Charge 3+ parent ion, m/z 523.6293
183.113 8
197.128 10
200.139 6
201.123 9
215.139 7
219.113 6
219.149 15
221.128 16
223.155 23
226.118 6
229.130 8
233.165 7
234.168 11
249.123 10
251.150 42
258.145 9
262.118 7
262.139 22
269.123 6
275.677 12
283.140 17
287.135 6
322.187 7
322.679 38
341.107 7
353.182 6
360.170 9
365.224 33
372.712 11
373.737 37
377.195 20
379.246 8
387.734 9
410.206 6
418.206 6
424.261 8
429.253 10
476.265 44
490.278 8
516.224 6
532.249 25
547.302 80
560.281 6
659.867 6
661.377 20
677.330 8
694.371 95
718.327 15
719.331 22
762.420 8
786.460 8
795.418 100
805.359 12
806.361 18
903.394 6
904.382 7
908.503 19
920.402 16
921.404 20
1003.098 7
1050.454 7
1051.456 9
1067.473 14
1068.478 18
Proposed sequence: HLKPGQITFAVMAR
Confidence in the match: 0.99
Modifications: none
Molecular formula: C71H117N21O17S
Theoretical neutral mass: 1567.8657 Da
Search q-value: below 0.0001
Precursor neutral mass: 1567.866 Da
Identified fragments: 377.195 -> y3 +MAR, 476.265 -> y4 +V, 547.302 -> y5 +A, 694.371 -> y6 +F, 795.418 -> y7 +T, 908.503 -> y8 +I, 659.867 -> y12(2+), 251.150 -> b2 +HL, 379.246 -> b3 +K, 661.377 -> b6 +PGQ, 387.734 -> b7(2+) +I, 229.130 -> y2-NH3, 360.170 -> y3-NH3, 322.187 -> b6-H2O(2+), 322.679 -> b6-NH3(2+), 429.253 -> b8-H2O(2+), 223.155 -> a2, 197.128 -> internal-IT-H2O, 215.139 -> internal-IT, 219.113 -> internal-FA, 221.128 -> internal-TF-CO, 249.123 -> internal-TF, 283.140 -> internal-PGQ

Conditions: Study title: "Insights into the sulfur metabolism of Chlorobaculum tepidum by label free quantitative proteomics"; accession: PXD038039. Species of origin: Chlorobaculum tepidum TLS. The sample: material: whole cell lysate; time: 20 hours post incubation. The peptides come from proteins digested with trypsin. Acquired with HCD fragmentation.